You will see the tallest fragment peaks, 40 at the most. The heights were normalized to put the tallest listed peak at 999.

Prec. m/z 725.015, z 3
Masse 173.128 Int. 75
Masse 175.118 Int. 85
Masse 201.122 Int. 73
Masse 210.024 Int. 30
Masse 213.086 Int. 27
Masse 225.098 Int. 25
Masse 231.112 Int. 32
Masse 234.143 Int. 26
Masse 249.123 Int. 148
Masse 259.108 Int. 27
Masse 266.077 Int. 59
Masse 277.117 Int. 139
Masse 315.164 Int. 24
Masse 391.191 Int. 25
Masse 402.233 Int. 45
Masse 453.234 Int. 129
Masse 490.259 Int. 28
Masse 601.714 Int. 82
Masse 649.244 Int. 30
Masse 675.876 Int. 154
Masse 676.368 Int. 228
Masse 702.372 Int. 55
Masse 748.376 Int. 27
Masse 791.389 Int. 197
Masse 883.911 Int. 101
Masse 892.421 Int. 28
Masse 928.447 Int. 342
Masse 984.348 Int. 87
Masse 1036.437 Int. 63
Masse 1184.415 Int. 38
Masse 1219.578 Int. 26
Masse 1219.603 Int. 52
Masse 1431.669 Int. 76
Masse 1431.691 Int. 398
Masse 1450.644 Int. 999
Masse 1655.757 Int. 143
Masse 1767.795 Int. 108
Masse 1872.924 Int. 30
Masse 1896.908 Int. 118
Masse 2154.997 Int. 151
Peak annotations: 175.118 [y1], 391.191 [y3], 490.259 [y4], 676.368 [y6], 791.389 [y7], 928.447 [y8], 1219.603 [y10], 1431.691 [y12], 1655.757 [y14], 892.421 [y15(2+)], 1896.908 [y16], 277.117 [b2], 883.911 [y15-NH3(2+)], 259.108 [b2-H2O], 249.123 [a2], 213.086 [int PD], 225.098 [int SH]
Peptide matches: {"EFIQSHPDYKHDSVVSER": "99%"}
Modified residues: none; Elemental formula: C95H141N27O32; Calculated mass: 2172.0236 Da; Share of listed intensity explained: 47%; Observed mass: 2172.023 Da; Order not shown by the fragments: E1-F2, S5-H6, P7-D8, Y9-K10, S13-V14, S16-E17

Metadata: The origin of the sample is Nematostella vectensis. Proteolytic enzyme: trypsin. Note that the instrument was Q Exactive. The software merged each recognised isotope cluster into one peak at charge 1.